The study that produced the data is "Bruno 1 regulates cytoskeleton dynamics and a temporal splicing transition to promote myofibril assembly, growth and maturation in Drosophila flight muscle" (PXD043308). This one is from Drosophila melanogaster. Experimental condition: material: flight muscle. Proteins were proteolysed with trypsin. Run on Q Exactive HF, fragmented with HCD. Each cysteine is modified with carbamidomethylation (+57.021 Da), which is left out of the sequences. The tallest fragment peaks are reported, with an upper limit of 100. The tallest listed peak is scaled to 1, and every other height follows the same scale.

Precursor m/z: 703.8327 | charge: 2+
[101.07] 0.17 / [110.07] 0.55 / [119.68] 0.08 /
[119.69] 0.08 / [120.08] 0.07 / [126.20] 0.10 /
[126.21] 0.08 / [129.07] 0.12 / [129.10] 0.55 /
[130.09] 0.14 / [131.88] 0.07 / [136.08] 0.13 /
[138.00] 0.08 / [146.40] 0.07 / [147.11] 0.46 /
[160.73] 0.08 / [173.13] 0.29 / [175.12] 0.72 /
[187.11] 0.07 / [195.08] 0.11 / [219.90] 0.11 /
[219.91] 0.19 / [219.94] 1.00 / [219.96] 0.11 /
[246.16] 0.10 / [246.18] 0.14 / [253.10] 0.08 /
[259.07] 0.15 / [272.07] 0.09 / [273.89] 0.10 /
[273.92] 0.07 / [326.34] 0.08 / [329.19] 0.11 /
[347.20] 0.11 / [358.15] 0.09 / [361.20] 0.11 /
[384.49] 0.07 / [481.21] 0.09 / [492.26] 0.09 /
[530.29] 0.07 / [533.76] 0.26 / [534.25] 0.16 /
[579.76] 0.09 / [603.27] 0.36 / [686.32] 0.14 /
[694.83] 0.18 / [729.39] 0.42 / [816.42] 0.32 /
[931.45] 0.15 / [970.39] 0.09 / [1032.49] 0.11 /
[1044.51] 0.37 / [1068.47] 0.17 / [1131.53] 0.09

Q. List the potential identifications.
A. QM(ox)VTDSPGLDATR
Confidence: 0.99

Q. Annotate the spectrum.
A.
175.12: y1
347.20: y3
729.39: y7
816.42: y8
931.45: y9
1032.49: y10
259.07: b2-NH3
358.15: b3-NH3
101.07: a1
694.83: precursor-H2O++

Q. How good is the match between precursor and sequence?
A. The error is +0.1 ppm, given a calculated m/z of 703.8326.

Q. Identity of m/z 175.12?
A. The peak at m/z 175.12 is assigned to y1, which represents the last residue (R), charge 1+.

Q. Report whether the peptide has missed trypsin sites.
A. None.